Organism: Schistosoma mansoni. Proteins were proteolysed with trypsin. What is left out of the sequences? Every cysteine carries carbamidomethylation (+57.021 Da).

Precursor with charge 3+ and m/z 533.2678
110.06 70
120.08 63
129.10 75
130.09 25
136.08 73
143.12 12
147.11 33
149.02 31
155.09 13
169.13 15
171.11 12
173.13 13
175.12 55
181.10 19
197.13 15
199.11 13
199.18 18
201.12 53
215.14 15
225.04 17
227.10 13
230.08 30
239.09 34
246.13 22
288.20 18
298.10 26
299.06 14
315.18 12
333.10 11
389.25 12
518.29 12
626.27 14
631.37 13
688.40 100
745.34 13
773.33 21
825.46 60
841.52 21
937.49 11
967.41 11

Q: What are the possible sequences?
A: {"HCLTNFHGLELTR": "very high"}

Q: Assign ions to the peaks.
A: y1 (175.12); y3 (389.25); y4 (518.29); y5 (631.37); y6 (688.40); y7 (825.46); b2 (298.10); b5 (626.27); b6 (773.33); b8 (967.41); a6 (745.34); immonium F (120.08)